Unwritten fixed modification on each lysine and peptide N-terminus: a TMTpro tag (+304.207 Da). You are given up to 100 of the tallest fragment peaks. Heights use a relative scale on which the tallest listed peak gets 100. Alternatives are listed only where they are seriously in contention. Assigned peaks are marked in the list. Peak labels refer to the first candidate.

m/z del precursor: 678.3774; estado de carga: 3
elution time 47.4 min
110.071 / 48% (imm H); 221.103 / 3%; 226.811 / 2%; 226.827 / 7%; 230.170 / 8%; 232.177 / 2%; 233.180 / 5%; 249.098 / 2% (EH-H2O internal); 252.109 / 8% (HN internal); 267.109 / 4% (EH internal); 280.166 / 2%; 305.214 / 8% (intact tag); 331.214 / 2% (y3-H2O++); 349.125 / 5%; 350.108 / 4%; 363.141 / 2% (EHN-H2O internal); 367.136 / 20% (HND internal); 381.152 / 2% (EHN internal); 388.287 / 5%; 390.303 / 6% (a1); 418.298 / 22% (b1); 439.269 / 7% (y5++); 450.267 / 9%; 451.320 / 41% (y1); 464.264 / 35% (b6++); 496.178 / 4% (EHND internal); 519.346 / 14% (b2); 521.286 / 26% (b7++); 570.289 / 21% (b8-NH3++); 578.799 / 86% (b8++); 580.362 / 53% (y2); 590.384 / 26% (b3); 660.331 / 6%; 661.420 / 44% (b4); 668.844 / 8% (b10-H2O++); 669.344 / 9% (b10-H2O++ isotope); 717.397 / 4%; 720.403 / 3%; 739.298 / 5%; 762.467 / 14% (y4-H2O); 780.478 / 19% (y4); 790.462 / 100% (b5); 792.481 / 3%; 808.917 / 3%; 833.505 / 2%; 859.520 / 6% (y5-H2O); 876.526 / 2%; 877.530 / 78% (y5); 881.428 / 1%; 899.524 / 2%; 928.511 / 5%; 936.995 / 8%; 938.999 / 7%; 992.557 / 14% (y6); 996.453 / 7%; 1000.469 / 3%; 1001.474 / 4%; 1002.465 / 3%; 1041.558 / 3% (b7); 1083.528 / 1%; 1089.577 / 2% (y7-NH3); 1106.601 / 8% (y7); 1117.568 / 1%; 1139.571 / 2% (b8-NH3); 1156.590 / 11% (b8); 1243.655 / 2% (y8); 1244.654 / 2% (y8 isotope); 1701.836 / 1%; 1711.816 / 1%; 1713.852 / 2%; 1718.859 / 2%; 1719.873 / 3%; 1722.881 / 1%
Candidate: ITAAEHNDPTVEK (confidence 99%)
PTMs: only the fixed ones
Molecular formula: C76[13C]14H147N19[15N]4O29
Monoisotopic mass: 2032.1086 Da
Mass error: +0.9 ppm
Cleavages seen: 11 of 12
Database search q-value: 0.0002
Source protein: NADH-quinone oxidoreductase subunit I (nuoI, Q6MIR9)
Precursor neutral mass: 2032.110 Da
Stretches of unproven order: T10-V11

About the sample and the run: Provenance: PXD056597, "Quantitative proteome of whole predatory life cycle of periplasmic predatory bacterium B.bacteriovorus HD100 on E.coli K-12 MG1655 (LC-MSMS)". Taxonomy: Bdellovibrio bacteriovorus HD100. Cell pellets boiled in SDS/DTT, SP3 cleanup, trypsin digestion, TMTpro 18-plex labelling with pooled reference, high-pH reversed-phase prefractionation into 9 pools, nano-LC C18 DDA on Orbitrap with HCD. Protease: trypsin. Spectra from Orbitrap Fusion Lumos.